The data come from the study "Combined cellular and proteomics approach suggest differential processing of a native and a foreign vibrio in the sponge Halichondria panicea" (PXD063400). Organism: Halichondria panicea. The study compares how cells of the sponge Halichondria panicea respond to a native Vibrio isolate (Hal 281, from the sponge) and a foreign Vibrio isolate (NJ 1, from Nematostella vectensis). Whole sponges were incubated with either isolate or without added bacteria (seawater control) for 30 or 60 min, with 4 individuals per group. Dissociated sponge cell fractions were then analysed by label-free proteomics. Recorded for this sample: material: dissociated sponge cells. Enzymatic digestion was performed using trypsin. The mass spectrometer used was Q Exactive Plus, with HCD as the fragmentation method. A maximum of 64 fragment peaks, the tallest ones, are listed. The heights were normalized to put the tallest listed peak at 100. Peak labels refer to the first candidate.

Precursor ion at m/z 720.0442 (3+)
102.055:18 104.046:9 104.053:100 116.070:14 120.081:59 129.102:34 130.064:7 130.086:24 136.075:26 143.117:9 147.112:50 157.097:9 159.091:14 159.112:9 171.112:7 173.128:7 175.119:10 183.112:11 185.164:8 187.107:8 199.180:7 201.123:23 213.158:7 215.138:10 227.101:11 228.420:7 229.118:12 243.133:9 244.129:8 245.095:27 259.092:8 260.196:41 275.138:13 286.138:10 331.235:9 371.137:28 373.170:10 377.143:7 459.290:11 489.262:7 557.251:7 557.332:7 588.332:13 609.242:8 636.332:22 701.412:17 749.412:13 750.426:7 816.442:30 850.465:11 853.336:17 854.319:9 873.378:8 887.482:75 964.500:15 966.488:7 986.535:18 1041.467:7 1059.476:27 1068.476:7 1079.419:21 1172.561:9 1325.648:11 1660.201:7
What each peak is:
mz,ion
147.112,y1 +K
260.196,y2 +L
331.235,y3 +A
459.290,y4 +Q
588.332,y5 +E
701.412,y6 +L
816.442,y7 +D
887.482,y8 +A
187.107,b2 +VS
1059.476,b10
1172.561,b11 +L
129.102,y1-H2O
130.086,y1-NH3
1041.467,b10-H2O
159.112,a2
244.129,internal SVG
286.138,internal VAD
102.055,imm(E)
Top candidate: VSVGLEETEDLVADLEQALK
Chance of being right: 99%
Runners-up: none
Molecular formula: C93H156N22O36
Intensity explained: 37%
Backbone bonds with an ion: 11 of 19
From protein: cystathionine gamma-lyase (CTH, A0A6C0SNG5)
Location: 362-381